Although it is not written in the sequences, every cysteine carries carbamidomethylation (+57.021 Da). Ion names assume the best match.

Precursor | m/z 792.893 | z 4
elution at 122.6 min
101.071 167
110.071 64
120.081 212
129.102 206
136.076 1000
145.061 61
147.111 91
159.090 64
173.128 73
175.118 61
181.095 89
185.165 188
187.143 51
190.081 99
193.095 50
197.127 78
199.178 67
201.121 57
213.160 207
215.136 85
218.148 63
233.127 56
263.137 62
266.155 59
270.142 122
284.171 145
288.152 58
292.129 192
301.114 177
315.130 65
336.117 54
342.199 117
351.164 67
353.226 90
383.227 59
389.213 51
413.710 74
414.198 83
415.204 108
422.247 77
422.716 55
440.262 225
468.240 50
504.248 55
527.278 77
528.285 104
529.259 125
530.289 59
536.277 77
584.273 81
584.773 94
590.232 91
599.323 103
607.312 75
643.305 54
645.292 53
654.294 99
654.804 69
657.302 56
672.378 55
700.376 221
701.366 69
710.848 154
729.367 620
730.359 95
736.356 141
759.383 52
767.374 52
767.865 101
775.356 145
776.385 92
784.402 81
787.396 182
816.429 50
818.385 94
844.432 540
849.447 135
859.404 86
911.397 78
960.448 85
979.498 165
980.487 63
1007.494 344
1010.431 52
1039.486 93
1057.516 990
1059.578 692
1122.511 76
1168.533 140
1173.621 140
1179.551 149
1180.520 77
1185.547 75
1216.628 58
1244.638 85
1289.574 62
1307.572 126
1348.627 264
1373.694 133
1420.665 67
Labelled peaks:
147.11,y(1)
284.17,y(2)
415.20,y(3)
528.29,y(4)
599.32,y(5)
730.36,y(6)
859.40,y(7)
960.45,y(8)
1057.52,y(9)
529.26,y(9)++
1185.55,y(10)
1348.63,y(11)
767.87,y(13)++
818.39,y(14)++
353.23,b(3)
440.26,b(4)
700.38,b(6)
787.40,b(7)
844.43,b(8)
422.72,b(8)++
1007.49,b(9)
504.25,b(9)++
1122.51,b(10)
1179.55,b(11)
1307.57,b(12)
654.29,b(12)++
1420.67,b(13)
710.85,b(13)++
767.37,b(14)++
129.10,y(1)-H2O
1039.49,y(9)-H2O
1168.53,y(10)-NH3
584.27,y(10)-H2O++
584.77,y(10)-NH3++
422.25,b(4)-H2O
413.71,b(8)-H2O++
414.20,b(8)-NH3++
1289.57,b(12)-H2O
645.29,b(12)-H2O++
672.38,a(6)
816.43,a(8)
145.06,int(SG)
187.14,int(LT-CO)
197.13,int(PV)
215.14,int(LT)
263.14,int(VY)
270.14,int(TSV-H2O)
288.15,int(TSV)
292.13,int(YQ)
301.11,int(N(+0.98)GQ)
336.12,int(GYN(+0.98))
643.31,int(PTEMAL)
101.07,Q immonium
110.07,H immonium
136.08,Y immonium
Best candidate: RPVSPYSGYN(+0.98)GQLLTSVYQPTEMALMHK
Probability: 98%
Modified residues: deamidation on N10; Formula: C141H218N36O43S2; Monoisotopic mass: 3167.5420 Da; Share of listed intensity explained: 61%; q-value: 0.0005; Protein's organism: Mus musculus

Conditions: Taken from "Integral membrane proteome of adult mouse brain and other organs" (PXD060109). Sampled organism(s): Mus musculus. Digestion was done with trypsin.